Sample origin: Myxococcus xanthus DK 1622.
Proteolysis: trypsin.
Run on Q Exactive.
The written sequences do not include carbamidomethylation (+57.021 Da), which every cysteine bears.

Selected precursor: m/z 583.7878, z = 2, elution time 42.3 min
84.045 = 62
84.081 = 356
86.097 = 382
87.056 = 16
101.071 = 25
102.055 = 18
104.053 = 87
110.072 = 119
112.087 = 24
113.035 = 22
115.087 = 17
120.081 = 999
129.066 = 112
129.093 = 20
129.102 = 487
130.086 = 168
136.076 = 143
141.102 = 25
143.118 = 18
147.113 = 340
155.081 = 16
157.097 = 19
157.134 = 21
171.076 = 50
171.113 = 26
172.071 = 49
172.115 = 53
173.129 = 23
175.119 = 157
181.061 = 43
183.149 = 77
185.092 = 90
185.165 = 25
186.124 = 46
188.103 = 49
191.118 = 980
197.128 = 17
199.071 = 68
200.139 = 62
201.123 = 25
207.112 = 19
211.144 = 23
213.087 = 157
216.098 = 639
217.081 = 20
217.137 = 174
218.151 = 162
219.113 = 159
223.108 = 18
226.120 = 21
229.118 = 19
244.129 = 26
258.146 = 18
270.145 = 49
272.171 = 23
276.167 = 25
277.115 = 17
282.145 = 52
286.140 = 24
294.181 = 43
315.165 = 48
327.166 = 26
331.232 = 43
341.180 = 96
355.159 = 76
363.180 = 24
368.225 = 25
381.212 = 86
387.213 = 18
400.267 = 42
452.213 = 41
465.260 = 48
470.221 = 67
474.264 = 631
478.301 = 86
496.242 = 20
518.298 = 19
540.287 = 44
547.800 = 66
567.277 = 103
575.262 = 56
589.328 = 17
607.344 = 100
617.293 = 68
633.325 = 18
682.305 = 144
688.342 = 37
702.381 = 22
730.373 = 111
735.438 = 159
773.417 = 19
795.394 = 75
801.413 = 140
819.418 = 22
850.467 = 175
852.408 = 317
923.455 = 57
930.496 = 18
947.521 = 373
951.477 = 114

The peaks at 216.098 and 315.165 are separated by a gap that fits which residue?
The step is 99.067; valine (V) has residue mass 99.068 and matches it.

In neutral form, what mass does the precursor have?
In daltons, 1165.561, from (m/z − 1.00728) × 2.

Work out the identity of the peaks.
y1+ +K 147.113
y2+ +F 294.181
y3+ +S 381.212
y4+ +D 496.242
y5+ +A 567.277
y6+ +D 682.305
y7+ +L 795.394
y8+ +G 852.408
y9+ +V 951.477
b2+ +TN 216.098
b3+ +V 315.165
y1-H2O+ 129.102
y1-NH3+ 130.086
b2-NH3+ 199.071
b4-NH3+ 355.159
a2+ 188.103
int. GLD 286.140
immonium K-NH3 84.081
immonium L/I 86.097
immonium N 87.056
immonium F 120.081

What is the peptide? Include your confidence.
  TNVGLDADSFK (confident)

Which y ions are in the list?
y1, y2, y3, y4, y5, y6, y7, y8 and y9.

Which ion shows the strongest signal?
Ion: immonium F. m/z: 120.081. Corresponds to the immonium ion of phenylalanine.

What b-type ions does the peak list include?
b2 and b3.

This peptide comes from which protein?
Outer membrane lipoprotein carrier protein LolA (lolA, Q1DC93), residues 191 to 201.